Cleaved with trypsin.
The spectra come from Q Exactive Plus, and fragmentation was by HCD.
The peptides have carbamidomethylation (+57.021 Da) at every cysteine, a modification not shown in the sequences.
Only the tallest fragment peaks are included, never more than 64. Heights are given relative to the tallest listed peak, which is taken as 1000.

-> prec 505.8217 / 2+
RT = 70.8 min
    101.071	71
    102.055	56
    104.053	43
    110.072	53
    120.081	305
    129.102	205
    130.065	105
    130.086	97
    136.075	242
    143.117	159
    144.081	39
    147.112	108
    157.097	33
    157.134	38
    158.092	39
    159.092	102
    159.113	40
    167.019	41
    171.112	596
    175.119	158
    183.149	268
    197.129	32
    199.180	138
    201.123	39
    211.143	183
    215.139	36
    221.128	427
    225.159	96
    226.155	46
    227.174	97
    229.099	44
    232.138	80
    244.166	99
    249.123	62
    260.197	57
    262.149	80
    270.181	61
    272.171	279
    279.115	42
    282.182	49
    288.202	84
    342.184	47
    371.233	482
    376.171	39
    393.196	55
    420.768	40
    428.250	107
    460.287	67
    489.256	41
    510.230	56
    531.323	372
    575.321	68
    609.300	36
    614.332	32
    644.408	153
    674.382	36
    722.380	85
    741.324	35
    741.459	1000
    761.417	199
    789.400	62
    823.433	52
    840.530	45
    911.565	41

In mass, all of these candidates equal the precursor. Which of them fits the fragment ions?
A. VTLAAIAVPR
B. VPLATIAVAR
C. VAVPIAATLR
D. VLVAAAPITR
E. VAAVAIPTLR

C.

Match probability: 0.99
Fragment ions: 175.119 is y1 +R; 288.202 is y2 +L; 460.287 is y4 +AT; 531.323 is y5 +A; 644.408 is y6 +I; 741.459 is y7 +P; 371.233 is y7^2+; 840.530 is y8 +V; 420.768 is y8^2+; 911.565 is y9 +A; 171.112 is b2 +VA; 270.181 is b3 +V; 158.092 is y1-NH3; 143.117 is a2; 183.149 is PI-CO internal; 197.129 is VP internal; 211.143 is PI internal; 215.139 is TL internal; 282.182 is PIA internal